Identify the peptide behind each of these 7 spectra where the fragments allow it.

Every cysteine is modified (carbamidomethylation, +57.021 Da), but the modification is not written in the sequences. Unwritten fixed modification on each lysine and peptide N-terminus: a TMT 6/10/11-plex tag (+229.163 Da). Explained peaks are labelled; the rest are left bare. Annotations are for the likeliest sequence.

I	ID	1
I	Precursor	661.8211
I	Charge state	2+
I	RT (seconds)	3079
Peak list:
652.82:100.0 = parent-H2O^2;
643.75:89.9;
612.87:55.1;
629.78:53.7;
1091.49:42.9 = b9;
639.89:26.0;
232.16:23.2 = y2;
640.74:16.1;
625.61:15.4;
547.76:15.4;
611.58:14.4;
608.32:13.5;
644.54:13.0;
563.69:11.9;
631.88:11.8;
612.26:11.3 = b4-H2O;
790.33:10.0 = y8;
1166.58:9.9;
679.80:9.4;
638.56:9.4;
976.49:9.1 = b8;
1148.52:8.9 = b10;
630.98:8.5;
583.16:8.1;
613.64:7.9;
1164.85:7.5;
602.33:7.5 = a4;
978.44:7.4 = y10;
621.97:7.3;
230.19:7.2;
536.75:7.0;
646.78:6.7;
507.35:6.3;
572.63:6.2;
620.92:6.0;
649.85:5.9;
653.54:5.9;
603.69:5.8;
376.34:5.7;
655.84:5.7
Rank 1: DSTPASSTDGR (prob. 0.99)

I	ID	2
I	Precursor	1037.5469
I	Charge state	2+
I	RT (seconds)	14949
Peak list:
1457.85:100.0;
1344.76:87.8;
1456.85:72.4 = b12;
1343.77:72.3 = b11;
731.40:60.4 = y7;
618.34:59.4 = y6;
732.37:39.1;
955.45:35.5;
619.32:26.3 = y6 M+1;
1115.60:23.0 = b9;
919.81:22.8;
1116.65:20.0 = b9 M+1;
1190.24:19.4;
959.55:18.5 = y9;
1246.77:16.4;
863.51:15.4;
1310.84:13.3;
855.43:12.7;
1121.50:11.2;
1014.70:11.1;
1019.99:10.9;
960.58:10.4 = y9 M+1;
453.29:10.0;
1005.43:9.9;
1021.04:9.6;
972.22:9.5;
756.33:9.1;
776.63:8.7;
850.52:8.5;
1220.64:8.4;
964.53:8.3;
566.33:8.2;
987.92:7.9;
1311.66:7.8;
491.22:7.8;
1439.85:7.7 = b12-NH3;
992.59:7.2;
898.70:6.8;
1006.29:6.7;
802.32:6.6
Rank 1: GIETGAEDIDILPNGLAF (prob. 0.60)

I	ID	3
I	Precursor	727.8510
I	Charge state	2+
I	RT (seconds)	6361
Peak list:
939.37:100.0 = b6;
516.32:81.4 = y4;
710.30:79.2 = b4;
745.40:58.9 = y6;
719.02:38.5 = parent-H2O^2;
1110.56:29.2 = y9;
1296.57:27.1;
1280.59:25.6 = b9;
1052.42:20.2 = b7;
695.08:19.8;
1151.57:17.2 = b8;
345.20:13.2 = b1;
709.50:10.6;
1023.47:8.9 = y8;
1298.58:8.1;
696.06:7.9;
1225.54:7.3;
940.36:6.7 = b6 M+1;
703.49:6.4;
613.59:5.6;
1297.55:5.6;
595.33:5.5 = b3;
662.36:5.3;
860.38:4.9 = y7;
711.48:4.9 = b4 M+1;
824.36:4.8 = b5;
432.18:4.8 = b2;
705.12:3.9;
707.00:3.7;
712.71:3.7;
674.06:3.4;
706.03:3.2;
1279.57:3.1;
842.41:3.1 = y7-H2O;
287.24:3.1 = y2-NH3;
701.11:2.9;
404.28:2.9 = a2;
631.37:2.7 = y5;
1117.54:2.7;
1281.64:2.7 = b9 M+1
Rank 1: DSYDNDLVER (prob. 0.99)

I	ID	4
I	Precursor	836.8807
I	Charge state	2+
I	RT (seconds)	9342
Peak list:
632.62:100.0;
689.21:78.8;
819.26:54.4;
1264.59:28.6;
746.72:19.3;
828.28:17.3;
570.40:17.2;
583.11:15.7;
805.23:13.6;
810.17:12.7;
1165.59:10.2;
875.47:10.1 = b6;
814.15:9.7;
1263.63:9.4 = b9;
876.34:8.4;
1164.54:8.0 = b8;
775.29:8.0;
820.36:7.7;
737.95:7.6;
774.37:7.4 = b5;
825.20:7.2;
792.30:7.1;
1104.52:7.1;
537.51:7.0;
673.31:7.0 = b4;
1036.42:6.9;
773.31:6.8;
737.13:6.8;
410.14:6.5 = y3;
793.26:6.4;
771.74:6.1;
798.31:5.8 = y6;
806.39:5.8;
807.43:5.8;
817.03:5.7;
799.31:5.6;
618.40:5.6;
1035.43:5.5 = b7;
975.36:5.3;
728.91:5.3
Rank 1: ADEQTTCEVLDY (prob. 0.90)

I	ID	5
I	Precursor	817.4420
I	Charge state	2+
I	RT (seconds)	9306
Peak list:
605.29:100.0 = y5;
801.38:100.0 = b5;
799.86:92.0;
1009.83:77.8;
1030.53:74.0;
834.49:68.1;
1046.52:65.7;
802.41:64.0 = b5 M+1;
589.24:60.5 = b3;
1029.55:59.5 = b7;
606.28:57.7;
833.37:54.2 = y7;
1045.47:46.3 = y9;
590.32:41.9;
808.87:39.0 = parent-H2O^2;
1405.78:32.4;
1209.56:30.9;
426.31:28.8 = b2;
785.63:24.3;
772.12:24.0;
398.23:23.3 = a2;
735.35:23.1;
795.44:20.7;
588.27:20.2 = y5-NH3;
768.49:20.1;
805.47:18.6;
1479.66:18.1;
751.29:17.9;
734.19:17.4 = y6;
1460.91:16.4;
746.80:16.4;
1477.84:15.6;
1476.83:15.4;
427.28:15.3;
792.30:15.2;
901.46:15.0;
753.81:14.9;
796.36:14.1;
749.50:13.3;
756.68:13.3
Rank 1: PVYPDVEPGYLR (prob. 0.85)

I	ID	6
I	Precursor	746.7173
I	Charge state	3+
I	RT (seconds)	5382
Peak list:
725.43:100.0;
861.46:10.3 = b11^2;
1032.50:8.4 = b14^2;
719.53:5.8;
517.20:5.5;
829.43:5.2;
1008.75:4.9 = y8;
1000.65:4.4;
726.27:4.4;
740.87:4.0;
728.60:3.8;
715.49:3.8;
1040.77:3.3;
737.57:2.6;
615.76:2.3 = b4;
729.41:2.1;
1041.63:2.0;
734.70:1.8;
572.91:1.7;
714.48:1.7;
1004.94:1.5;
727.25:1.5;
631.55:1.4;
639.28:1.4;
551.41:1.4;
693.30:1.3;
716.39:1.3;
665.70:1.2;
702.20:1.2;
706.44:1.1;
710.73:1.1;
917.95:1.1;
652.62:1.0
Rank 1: GVQTEKETM[Oxidation]QDLNDR (prob. 0.75)

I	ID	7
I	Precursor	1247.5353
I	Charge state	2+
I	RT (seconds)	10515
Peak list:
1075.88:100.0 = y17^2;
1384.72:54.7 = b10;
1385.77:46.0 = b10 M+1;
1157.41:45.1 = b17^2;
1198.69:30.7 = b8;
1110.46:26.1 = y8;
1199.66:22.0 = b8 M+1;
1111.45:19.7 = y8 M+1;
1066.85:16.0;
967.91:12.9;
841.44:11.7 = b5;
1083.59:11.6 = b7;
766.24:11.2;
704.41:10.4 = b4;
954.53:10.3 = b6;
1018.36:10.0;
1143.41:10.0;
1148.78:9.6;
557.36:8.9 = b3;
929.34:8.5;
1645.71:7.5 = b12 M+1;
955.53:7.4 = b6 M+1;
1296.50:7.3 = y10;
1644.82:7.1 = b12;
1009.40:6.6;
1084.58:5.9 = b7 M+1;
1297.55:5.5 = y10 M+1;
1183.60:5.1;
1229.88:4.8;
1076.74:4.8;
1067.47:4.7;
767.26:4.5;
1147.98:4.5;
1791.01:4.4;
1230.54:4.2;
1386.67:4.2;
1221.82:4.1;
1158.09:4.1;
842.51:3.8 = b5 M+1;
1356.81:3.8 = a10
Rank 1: NNVFHLEDGEPYCETDYY (prob. 0.99)

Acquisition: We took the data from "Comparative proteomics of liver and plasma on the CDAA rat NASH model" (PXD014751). The sample was taken from Rattus norvegicus. Recorded for this sample: strain: Han Wistar (RjHan:WI); time: 12 weeks on diet; diet: CDAA and CSAA animals mixed in one TMT plex. The sample was digested using trypsin. Mass spectrometer: Orbitrap Fusion Lumos. Fragmentation method: CID. The fragment scans are low resolution (about ±0.5 m/z).